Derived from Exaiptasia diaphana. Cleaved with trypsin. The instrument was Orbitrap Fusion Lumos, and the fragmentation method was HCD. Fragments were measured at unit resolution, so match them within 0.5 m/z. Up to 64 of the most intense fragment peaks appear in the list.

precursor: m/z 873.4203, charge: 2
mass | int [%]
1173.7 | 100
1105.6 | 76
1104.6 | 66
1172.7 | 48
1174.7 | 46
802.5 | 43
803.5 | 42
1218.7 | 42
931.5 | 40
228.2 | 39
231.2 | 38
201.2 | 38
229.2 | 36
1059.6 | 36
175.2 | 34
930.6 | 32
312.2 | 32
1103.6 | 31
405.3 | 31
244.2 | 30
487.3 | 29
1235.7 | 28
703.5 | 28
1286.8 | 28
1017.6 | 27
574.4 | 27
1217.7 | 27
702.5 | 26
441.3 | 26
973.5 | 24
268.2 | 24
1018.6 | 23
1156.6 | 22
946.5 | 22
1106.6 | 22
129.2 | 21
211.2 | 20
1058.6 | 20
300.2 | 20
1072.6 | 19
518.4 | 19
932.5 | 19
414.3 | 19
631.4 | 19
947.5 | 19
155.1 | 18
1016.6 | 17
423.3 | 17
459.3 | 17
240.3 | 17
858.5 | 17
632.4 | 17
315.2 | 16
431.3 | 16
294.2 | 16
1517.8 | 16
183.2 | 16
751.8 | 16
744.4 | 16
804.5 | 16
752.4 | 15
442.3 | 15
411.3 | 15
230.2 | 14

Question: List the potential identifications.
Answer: DQPGIYVDNGISPNEK 0.99

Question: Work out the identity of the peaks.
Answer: 1172.7 (b11), 1218.7 (y11-NH3), 1059.6 (b10), 244.2 (b2), 487.3 (y4), 1235.7 (y11), 703.5 (y13^2), 574.4 (y5), 1217.7 (y11-H2O), 973.5 (y9), 129.2 (y1-H2O), 1072.6 (y10), 858.5 (y8), 744.4 (y7)

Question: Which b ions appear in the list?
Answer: b2, b10 and b11.